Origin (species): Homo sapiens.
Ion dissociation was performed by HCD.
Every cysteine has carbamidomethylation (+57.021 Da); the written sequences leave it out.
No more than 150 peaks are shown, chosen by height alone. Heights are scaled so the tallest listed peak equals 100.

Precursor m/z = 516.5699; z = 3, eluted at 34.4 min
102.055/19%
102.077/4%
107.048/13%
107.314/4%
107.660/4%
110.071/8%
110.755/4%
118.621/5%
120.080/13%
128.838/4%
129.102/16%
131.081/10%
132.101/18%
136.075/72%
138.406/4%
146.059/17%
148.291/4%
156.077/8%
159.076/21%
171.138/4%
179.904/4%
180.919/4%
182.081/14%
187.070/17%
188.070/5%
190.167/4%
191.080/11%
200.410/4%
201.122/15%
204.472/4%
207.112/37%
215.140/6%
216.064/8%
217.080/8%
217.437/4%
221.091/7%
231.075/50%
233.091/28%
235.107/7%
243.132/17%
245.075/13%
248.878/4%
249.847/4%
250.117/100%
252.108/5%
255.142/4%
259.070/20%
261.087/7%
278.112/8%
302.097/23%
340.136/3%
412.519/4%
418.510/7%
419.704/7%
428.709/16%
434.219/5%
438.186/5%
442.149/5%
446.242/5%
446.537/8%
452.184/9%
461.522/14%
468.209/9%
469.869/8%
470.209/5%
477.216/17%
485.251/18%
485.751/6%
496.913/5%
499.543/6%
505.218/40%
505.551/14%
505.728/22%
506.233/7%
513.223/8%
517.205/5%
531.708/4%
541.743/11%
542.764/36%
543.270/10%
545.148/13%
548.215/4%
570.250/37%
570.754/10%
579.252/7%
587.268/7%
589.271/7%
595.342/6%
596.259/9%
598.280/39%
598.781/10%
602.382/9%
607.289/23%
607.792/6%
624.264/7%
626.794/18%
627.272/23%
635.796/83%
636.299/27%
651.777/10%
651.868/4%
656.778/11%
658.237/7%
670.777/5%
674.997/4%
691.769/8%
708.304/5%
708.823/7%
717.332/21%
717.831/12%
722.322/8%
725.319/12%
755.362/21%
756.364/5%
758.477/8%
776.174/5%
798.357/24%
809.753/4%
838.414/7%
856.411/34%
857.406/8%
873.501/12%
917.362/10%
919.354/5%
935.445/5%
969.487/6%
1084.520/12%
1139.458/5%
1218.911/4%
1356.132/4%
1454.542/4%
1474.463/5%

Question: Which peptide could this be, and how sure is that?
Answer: NYGEDLTKNHDEL (0.99)

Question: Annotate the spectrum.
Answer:
132.101: y(1)
513.223: y(4)
627.272: y(5)
755.362: y(6)
856.411: y(7)
428.709: y(7) 2+
969.487: y(8)
485.251: y(8) 2+
1084.520: y(9)
542.764: y(9) 2+
607.289: y(10) 2+
635.796: y(11) 2+
717.332: y(12) 2+
278.112: b(2)
243.132: y(2)-H2O
419.704: y(7)-H2O 2+
598.280: y(10)-H2O 2+
626.794: y(11)-H2O 2+
261.087: b(2)-NH3
250.117: a(2)
159.076: internal-GE-CO
187.070: internal-GE
215.140: internal-LT
217.080: internal-ED-CO
221.091: internal-YG
245.075: internal-ED
252.108: internal-NH
302.097: internal-GED
102.055: immonium E
110.071: immonium H
136.075: immonium Y
485.751: y(8) 2+ isotope
543.270: y(9) 2+ isotope
598.781: y(10)-H2O 2+ isotope
607.792: y(10) 2+ isotope
636.299: y(11) 2+ isotope
717.831: y(12) 2+ isotope
756.364: y(6) isotope

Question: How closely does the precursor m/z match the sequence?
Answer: Against the calculated m/z of 516.5706, the error is -1.4 ppm.

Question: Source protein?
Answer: Reticulocalbin-1 (RCN1, Q15293), residues 319 to 331.